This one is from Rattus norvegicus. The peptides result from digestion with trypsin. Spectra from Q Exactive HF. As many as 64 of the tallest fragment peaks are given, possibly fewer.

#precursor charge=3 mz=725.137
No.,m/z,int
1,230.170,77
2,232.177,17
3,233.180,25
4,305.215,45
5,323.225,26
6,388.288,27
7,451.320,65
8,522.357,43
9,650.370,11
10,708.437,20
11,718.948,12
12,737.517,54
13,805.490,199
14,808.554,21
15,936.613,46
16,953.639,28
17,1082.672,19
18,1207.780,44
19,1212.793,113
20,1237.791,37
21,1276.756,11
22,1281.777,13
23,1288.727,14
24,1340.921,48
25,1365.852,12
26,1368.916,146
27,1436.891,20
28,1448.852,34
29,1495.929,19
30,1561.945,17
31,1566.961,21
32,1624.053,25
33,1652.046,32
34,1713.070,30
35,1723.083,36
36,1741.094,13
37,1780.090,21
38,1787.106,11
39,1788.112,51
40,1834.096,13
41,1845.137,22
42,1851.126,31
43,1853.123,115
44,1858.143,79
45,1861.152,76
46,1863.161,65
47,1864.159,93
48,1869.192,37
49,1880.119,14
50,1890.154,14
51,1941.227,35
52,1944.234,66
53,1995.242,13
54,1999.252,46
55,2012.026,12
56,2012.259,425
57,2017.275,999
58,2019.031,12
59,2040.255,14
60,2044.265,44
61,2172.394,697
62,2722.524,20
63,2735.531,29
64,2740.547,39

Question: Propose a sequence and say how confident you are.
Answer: (tmtpro)-K(tmtpro)AQK(tmtpro)PWAK(tmtpro)
Confidence: confident, 99%
Competing matches: none

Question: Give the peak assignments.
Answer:
  451.320 y1
  522.357 y2
  708.437 y3
  805.490 y4
  1237.791 y5
  1365.852 y6
  1436.891 y7
  718.948 y7^2
  737.517 b1
  808.554 b2
  936.613 b3
  1368.916 b4
  1652.046 b6
  1723.083 b7
  1340.921 a4
  1624.053 a6
  305.215 whole tag

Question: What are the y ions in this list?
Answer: y1, y2, y3, y4, y5, y6 and y7.

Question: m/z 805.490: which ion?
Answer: The identity of the m/z 805.490 peak is y4: the last 4 residues (PWAK), charge 1+.